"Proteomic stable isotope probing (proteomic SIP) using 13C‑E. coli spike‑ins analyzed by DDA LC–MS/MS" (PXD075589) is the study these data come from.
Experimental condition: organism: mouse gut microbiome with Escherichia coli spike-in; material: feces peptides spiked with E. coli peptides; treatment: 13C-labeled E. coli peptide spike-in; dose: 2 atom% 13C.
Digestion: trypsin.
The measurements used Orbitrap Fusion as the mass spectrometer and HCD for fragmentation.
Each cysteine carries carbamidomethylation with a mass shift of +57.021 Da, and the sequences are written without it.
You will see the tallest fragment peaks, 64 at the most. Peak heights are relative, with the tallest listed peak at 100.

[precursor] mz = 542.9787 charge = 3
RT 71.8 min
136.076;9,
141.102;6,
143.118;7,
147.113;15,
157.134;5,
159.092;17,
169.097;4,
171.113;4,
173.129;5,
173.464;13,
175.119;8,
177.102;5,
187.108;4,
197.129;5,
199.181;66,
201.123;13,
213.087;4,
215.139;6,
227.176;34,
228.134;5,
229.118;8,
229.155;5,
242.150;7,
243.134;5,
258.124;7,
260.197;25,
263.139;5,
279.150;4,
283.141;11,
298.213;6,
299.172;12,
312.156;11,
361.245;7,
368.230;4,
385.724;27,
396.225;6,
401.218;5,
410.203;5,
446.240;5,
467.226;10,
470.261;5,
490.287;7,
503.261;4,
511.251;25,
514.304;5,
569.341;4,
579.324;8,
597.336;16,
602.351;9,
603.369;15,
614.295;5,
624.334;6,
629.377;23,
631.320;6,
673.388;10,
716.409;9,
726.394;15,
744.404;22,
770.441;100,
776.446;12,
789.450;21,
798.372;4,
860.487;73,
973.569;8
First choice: IQGIGAGFIPANLDLK (99%)
Mods: none
Elemental formula: C75H123N19O21
Calculated mass: 1625.9141 Da
Matched intensity: 40%
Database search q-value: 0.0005
Stretches of unproven order: I1-Q2, I4-G7, N12-D14
Annotation: y7 770.441; y7(2+) 385.724; internal PANLD 511.251; y2 260.197; b8 744.404; b7 597.336; y1 147.113; b8-18 726.394; b3 299.172; internal PAN 283.141; y6 673.388; y5 602.351; a8 716.409; b7-18 579.324; b2 242.150; internal IPAN 396.225; internal PANLDL 624.334; internal GIG 228.134; a7 569.341
Looks chimeric with: LLAWLETLK [z=2] - b2 227.176; b3 298.213; y3 361.245; y4 490.287; y5 603.369; y6 789.450; y7 860.487; y8 973.569